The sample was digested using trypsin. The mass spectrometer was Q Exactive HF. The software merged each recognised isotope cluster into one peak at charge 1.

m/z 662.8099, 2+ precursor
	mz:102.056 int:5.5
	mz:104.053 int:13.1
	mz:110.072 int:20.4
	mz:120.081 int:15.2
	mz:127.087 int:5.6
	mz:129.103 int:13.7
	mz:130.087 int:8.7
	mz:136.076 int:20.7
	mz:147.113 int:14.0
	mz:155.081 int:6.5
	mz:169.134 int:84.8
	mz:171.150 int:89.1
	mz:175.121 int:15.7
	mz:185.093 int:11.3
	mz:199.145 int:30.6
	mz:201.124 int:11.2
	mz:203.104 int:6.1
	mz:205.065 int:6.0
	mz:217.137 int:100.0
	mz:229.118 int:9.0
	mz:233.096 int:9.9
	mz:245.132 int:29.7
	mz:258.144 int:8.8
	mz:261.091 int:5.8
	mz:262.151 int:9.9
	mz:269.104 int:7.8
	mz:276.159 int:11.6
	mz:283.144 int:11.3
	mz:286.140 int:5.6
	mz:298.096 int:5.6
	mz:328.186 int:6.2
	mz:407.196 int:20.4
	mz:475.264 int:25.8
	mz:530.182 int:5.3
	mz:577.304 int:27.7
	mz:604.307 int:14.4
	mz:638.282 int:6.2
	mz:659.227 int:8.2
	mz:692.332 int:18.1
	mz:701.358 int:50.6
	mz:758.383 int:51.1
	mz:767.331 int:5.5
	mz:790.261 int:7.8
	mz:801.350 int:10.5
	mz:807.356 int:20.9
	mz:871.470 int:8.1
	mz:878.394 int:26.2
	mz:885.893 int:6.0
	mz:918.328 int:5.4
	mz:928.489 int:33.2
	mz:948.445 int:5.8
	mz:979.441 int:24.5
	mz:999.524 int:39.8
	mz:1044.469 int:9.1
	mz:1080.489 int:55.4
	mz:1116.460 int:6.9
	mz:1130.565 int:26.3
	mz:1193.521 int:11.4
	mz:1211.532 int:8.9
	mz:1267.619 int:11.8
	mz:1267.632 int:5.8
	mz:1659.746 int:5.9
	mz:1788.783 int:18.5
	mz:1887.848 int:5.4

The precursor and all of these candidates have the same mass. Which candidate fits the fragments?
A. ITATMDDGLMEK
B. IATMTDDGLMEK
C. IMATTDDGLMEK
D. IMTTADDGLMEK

Answer D: IMTTADDGLMEK.

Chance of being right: 99%
Identified fragments:
imm. E	102.06
imm. M	104.05
y1-H2O	129.10
y1-NH3	130.09
y1	147.11
a2	217.14
b2	245.13
y2-H2O	258.14
y2	276.16
internal DGL	286.14
y3	407.20
y5	577.30
y6	692.33
y7	807.36
y8	878.39
y9	979.44
y10	1080.49
y11-H2O	1193.52
y11	1211.53